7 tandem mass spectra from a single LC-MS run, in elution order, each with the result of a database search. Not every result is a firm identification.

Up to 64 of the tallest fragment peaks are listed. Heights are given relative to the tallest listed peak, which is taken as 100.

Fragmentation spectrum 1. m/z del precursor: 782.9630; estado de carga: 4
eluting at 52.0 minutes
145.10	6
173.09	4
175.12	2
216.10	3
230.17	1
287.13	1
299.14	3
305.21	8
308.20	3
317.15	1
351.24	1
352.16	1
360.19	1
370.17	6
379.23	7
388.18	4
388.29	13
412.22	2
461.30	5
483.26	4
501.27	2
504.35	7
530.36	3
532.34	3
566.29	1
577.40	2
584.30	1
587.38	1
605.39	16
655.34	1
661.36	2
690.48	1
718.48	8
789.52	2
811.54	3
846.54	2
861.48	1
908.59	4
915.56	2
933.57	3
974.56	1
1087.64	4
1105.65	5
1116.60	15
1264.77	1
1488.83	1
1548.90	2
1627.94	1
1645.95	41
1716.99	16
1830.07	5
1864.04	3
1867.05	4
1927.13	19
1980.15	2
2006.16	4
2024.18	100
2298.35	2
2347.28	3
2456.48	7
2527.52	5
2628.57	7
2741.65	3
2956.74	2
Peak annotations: 175.12 y_1 +R; 661.36 y_7; 861.48 y_9 +TV; 1116.60 y_12 +PGT; 1548.90 y_13 +K(tmtpro); 1645.95 y_14 +P; 1716.99 y_15 +A; 1830.07 y_16 +L; 1927.13 y_17 +P; 2024.18 y_18 +P; 2456.48 y_19 +K(tmtpro); 2527.52 y_20 +A; 2628.57 y_21 +T; 2741.65 y_22 +L; 2956.74 y_25 +SGA; 173.09 b_2 +TA; 317.15 b_4 +SG; 388.18 b_5 +A; 501.27 b_6 +L; 1105.65 b_9 +TAK(tmtpro); 1627.94 y_14-18; 2006.16 y_18-18; 299.14 b_4-18; 370.17 b_5-18; 483.26 b_6-18; 584.30 b_7-18; 655.34 b_8-18; 1087.64 b_9-18; 145.10 a_2; 360.19 a_5; 216.10 internal ASG; 287.13 internal ASGA; 308.20 internal PPL; 379.23 internal PPLA; 504.35 internal AK(tmtpro); 530.36 internal K(tmtpro)P; 587.38 internal K(tmtpro)PG; 605.39 internal TAK(tmtpro); 718.48 internal LTAK(tmtpro); 811.54 internal PLAPK(tmtpro); 908.59 internal PPLAPK(tmtpro); 305.21 tag ion
What it could be:
1. TASGALTAK(tmtpro)PPLAPK(tmtpro)PGTTVASGVTAR	0.99
Modified residues: a TMTpro tag on K9 and a TMTpro tag on K15 | Calculated mass: 3127.8214 Da | Precursor error: +0.5 ppm | Order not fixed by the main ion series: T1-A2, S3-G4, P16-T18, T19-V20, A21-A26

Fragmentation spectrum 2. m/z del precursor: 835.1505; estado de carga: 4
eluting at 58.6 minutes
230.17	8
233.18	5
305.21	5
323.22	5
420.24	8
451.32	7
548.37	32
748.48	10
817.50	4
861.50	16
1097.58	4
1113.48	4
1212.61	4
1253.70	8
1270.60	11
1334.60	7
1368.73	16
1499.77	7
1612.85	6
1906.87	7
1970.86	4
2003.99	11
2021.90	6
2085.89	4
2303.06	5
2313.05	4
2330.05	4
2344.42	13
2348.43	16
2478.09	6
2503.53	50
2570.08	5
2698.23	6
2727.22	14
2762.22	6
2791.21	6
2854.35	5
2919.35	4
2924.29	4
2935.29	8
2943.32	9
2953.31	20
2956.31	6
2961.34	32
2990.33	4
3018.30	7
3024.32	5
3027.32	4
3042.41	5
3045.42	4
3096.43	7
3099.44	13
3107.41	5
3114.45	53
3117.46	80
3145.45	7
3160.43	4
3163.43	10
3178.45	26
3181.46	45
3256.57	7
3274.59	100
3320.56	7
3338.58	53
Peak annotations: no ion series assigned
What it could be: no reliable match

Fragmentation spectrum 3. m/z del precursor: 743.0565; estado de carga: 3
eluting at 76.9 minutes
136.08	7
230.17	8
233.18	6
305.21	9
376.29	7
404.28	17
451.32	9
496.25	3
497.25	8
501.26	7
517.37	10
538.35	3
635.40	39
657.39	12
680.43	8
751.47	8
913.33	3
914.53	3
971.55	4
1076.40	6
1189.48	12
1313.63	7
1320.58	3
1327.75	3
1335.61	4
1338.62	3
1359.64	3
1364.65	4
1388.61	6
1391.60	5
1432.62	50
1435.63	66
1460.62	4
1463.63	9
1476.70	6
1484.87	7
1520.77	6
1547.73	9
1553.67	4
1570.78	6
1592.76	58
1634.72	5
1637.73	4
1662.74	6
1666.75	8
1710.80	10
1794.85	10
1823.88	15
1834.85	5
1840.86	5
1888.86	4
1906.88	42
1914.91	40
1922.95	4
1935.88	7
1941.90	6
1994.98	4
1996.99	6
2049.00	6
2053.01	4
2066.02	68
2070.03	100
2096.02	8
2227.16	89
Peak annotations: 451.32 y_1 +K(tmtpro); 538.35 y_2 +S; 635.40 y_3 +P; 1313.63 y_9; 1476.70 y_10 +Y; 1547.73 y_11 +A; 1710.80 y_12 +Y; 1823.88 y_13 +L; 404.28 b_1 +(tmtpro)-V; 517.37 b_2 +L; 680.43 b_3 +Y; 751.47 b_4 +A; 914.53 b_5 +Y; 971.55 b_6 +G; 1592.76 b_11; 376.29 a_1; 2227.16 parent; 136.08 Y immonium; 305.21 tag ion
What it could be:
1. (tmtpro)-VLYAYGYYTGDPSK(tmtpro) + a sodium ion in place of a proton (+21.982 Da) (site open)	0.90

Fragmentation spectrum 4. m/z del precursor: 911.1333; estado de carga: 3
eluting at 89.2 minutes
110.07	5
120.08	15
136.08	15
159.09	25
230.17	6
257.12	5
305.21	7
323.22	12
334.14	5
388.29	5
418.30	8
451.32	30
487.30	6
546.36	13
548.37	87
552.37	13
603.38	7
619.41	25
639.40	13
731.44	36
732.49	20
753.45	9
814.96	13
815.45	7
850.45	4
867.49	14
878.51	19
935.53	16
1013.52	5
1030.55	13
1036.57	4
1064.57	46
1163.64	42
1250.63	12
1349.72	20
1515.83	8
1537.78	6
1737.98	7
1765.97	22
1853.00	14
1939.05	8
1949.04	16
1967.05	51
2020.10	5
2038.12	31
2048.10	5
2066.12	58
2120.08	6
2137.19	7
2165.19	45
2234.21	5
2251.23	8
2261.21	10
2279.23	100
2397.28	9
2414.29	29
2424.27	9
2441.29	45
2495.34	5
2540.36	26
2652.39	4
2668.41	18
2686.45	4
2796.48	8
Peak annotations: 451.32 y_1 +K(tmtpro); 552.37 y_2 +T; 639.40 y_3 +S; 753.45 y_4 +N; 867.49 y_5 +N; 1030.55 y_6 +Y; 1250.63 y_8 +GY; 418.30 b_1 +(tmtpro)-L; 546.36 b_3 +GA; 603.38 b_4 +G; 731.44 b_5 +Q; 878.51 b_6 +F; 935.53 b_7 +G; 1064.57 b_8 +E; 1163.64 b_9 +V; 1349.72 b_10 +W; 1537.78 b_12 +MG; 850.45 y_5-17; 1013.52 y_6-17; 1036.57 a_8; 257.12 internal AGQ; 334.14 internal FGE; 120.08 F immonium; 136.08 Y immonium; 159.09 W immonium; 305.21 tag ion
What it could be:
1. (tmtpro)-LGAGQFGEVWMGYYNNSTK(tmtpro) isolated at M+1	0.99
Modified residues: a TMTpro tag on the N-terminus and a TMTpro tag on K19 | Calculated mass: 2729.3769 Da | Order not fixed by the main ion series: G2-A3

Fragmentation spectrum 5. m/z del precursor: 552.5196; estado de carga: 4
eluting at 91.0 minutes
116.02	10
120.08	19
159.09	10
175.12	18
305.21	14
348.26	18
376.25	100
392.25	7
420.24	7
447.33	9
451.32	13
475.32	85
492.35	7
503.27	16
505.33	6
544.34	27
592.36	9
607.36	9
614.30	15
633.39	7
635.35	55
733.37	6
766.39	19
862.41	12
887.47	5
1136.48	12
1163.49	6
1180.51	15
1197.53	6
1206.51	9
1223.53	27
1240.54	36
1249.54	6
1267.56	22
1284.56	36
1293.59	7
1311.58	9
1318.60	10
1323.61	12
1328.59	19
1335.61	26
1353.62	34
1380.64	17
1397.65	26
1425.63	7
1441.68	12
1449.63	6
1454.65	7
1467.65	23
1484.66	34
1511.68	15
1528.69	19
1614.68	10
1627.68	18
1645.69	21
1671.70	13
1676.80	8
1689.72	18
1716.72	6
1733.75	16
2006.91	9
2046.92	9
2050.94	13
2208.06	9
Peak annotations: 175.12 y_1 +R; 503.27 y_4 +AWA; 1328.59 y_12; 1441.68 y_13 +L; 376.25 b_1 +(tmtpro)-A; 475.32 b_2 +V; 635.35 b_3 +C(cam); 766.39 b_4 +M; 348.26 a_1; 447.33 a_2; 607.36 a_3; 159.09 W immonium; 305.21 tag ion
What it could be:
1. (tmtpro)-AVC(cam)MLSNTTAIAEAWAR + a calcium ion in place of two protons (+37.947 Da) (site open)	0.40
2. something unlisted	0.60

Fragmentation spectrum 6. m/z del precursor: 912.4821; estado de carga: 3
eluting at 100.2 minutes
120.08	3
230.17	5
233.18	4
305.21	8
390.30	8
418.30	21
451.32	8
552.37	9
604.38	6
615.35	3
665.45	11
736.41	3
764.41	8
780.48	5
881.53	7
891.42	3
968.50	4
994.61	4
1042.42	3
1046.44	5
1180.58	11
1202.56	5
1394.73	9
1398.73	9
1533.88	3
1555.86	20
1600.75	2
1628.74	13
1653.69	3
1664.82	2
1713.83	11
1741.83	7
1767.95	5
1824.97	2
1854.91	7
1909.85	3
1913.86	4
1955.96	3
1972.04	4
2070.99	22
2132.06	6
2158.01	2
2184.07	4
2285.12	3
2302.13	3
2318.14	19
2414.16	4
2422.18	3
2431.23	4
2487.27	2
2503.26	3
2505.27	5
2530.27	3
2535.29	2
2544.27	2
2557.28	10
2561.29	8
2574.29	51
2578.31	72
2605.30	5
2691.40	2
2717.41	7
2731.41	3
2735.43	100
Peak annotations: 451.32 y_1 +K(tmtpro); 552.37 y_2 +T; 665.45 y_3 +I; 780.48 y_4 +D; 881.53 y_5 +T; 994.61 y_6 +L; 1533.88 y_12; 1767.95 y_14 +PD(na); 1824.97 y_15 +G; 1972.04 y_16 +F; 2132.06 y_17 +C(cam); 2318.14 y_18 +W; 418.30 b_1 +(tmtpro)-I; 604.38 b_2 +W; 764.41 b_3 +C(cam); 968.50 b_5 +FG; 1202.56 b_7 +PD(na); 1628.74 b_12; 1741.83 b_13 +I; 1854.91 b_14 +L; 1955.96 b_15 +T; 2070.99 b_16 +D; 2184.07 b_17 +I; 2285.12 b_18 +T; 390.30 a_1; 736.41 a_3; 1600.75 a_12; 1713.83 a_13; 2735.43 parent; 120.08 F immonium; 305.21 tag ion
What it could be:
1. (tmtpro)-IWC(cam)FGPDGTGPNILTDITK(tmtpro) + a sodium ion in place of a proton (+21.982 Da) (site open)	0.90

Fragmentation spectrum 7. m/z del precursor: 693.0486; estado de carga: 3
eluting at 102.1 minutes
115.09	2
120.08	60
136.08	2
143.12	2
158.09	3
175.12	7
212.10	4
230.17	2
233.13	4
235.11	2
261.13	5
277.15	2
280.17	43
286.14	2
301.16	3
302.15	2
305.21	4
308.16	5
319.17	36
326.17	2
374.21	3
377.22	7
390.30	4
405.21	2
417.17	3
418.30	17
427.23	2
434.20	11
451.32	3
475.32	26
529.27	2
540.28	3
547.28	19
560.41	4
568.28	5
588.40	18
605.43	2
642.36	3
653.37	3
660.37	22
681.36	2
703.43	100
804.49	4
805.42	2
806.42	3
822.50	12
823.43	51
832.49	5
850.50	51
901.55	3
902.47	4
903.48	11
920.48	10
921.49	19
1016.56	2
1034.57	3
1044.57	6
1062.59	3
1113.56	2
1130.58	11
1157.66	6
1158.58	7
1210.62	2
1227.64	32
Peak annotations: 175.12 y_1 +R; 319.17 y_3 +GS; 434.20 y_4 +D; 547.28 y_5 +I; 660.37 y_6 +L; 823.43 y_7 +Y; 920.48 y_8 +P; 1130.58 y_10 +N(-nh3)L; 1227.64 y_11 +P; 418.30 b_1 +(tmtpro)-L; 475.32 b_2 +G; 588.40 b_3 +L; 703.43 b_4 +D; 850.50 b_5 +F; 1044.57 b_7 +PN(-nh3); 1157.66 b_8 +L; 158.09 y_1-17; 301.16 y_3-18; 302.15 y_3-17; 417.17 y_4-17; 529.27 y_5-18; 642.36 y_6-18; 805.42 y_7-18; 902.47 y_8-18; 1113.56 y_10-17; 832.49 b_5-18; 390.30 a_1; 560.41 a_3; 822.50 a_5; 233.13 internal PY-28; 261.13 internal PY; 277.15 internal YL; 286.14 internal GLD; 308.16 internal PN(-nh3)L; 374.21 internal LPY; 405.21 internal PN(-nh3)LP; 568.28 internal PN(-nh3)LPY; 681.36 internal PN(-nh3)LPYL; 120.08 F immonium; 136.08 Y immonium; 305.21 tag ion
What it could be:
1. (tmtpro)-LGLDFPN(-nh3)LPYLIDGSR	0.75
2. something unlisted	0.25

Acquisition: The sample was taken from Rattus norvegicus. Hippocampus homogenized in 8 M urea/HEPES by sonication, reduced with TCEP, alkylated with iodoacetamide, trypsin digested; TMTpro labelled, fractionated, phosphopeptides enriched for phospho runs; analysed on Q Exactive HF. Sample conditions: material: hippocampus; time: aged (70 weeks old at start); tmt mix: ethanol gavage and water gavage rats; fraction: 14. The sample was digested using trypsin. Instrument for these spectra: Q Exactive HF.